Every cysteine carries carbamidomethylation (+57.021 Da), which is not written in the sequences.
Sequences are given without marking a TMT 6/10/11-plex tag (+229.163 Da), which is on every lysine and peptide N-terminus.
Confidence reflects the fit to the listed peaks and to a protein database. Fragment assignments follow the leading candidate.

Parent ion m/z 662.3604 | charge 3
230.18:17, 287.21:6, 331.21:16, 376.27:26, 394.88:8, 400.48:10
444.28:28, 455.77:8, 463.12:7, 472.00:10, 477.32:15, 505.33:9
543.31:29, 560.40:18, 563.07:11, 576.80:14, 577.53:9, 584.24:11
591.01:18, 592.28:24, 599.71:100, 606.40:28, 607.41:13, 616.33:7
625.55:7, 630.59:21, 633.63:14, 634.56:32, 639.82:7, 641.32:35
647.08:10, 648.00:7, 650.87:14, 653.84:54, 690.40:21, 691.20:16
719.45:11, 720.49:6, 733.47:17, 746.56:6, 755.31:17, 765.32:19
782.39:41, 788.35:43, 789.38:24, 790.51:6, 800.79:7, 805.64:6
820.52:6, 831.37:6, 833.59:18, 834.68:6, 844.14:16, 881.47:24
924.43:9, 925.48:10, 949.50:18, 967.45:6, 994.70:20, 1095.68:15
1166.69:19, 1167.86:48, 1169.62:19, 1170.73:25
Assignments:
y1 +K 376.27
y2 +T 477.32
y3 +E 606.40
y4 +I 719.45
y5 +N 833.59
y9++ 599.71
b3 +CGH 584.24
b4 +G 641.32
b5 +F 788.35
b5++ 394.88
b7++ +PG 472.00
b9++ +PL 576.80
b11++ +NI 690.40
b13++ +ET 805.64
b7-H2O 924.43
y3 iso1 607.41
y4 iso1 720.49
b5 iso1 789.38
y5 iso1 834.68
Leading candidate: CGHGFPGPLNIETK (prob. 0.99)
Elemental formula: C83[13C]8H143N21[15N]2O24S
Precursor mass error: -0.6 ppm
Share of listed intensity explained: 35%
Backbone bonds with an ion: 9 of 13
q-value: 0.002
Protein's organism: Homo sapiens
Stretches of unproven order: C1-H3, P6-G7, P8-L9

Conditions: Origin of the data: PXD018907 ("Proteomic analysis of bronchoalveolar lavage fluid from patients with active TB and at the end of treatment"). Taxon: Homo sapiens. The sample: material: bronchoalveolar lavage fluid supernatant; mixed groups: active TB pretreatment and end of treatment in one TMT set; extract: albumin and IgG depleted, C18 StageTip fractionated peptides; fraction: fraction 6. Peptides were generated by digestion with trypsin. These are CID spectra acquired on Orbitrap Fusion Lumos. MS2 resolution: low (0.5 m/z tolerance).